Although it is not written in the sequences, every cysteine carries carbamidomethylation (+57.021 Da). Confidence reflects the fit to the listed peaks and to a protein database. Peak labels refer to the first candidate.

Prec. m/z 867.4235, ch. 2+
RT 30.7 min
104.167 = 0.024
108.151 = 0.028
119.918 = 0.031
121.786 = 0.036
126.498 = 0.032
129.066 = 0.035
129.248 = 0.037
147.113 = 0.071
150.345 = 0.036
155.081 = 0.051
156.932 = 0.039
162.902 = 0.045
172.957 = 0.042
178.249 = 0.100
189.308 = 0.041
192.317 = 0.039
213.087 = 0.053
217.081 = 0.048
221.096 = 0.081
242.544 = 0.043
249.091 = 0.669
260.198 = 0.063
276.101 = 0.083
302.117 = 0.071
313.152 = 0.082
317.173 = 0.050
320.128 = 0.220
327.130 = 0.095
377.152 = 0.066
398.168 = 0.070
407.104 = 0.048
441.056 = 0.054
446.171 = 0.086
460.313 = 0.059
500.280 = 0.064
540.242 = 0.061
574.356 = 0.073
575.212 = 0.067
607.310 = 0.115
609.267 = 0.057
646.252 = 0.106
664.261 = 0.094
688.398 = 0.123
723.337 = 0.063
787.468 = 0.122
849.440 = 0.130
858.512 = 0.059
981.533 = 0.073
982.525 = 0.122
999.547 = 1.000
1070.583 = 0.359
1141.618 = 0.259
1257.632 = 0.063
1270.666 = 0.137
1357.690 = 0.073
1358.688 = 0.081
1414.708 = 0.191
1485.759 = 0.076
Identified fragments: {"147.113": "y1 +K", "260.198": "y2 +I", "460.313": "y4 +SL", "574.356": "y5 +N", "688.398": "y6 +N", "787.468": "y7 +V", "999.547": "y9 +PD", "500.280": "y9 2+", "1070.583": "y10 +A", "1141.618": "y11 +A", "1270.666": "y12 +E", "1357.690": "y13 +S", "1414.708": "y14 +G", "1485.759": "y15 +A", "249.091": "b2 +M(ox)T", "320.128": "b3 +A", "377.152": "b4 +G", "664.261": "b7 +SEA", "981.533": "y9-H2O", "982.525": "y9-NH3", "302.117": "b3-H2O", "313.152": "b4-CH4SO", "446.171": "b5-H2O", "575.212": "b6-H2O", "646.252": "b7-H2O", "221.096": "a2", "129.066": "int(AG)", "213.087": "int(PD)", "217.081": "int(SE)", "540.242": "int(PDVNN)", "1358.688": "y13 isotope"}
Best match: M(ox)TAGSEAAPDVNNSLIK, very strong, 99%
Molecular formula: C71H120N20O28S
Precursor error: +1.3 ppm
Intensity explained: 76%
Backbone bonds with an ion: 13 of 16
Observed mass: 1732.832 Da

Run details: Organism(s): Prevotella intermedia ATCC 25611 = DSM 20706. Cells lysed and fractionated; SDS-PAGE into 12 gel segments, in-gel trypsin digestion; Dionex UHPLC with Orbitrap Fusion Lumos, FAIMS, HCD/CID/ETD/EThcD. The sample: strain: ATCC 25611. Enzyme: trypsin. Mass spectrometer: Orbitrap Fusion Lumos.